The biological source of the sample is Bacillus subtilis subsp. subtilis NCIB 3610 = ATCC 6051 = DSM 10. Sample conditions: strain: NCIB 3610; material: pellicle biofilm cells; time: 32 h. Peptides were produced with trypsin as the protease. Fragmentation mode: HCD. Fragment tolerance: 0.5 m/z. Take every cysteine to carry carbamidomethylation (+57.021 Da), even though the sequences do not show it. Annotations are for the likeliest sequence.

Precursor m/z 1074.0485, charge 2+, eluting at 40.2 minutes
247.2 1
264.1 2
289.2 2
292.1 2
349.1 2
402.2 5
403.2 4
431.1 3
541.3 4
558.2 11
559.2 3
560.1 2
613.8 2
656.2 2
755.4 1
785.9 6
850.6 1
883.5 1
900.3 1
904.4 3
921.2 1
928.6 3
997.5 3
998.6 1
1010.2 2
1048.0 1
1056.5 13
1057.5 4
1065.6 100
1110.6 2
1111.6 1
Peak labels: [(289.2, "y2"), (402.2, "y3"), (558.2, "y4"), (613.8, "y10^2"), (785.9, "y13^2"), (928.6, "y16^2"), (292.1, "b2"), (349.1, "b3"), (541.3, "y4-NH3"), (997.5, "y8-NH3"), (1110.6, "y9-NH3"), (431.1, "b4-NH3"), (904.4, "b8-NH3"), (264.1, "a2"), (998.6, "y8-NH3 iso1"), (1111.6, "y9-NH3 iso1")]
First choice: QYGVESQEVLNQVDRLNR - very high
Mods: none
Calculated mass: 2146.0767 Da
Precursor error: +2.7 ppm
Bond coverage: 7 of 17
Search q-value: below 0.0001
Protein: Protein YukE (yukE, C0SP85)
Protein positions: 18-35
Taxon: Bacillus subtilis
Neutral mass: 2146.082 Da
Order not fixed by the main ion series: Q1-Y2, V4-E5, S6-E8, V9-D14, N17-R18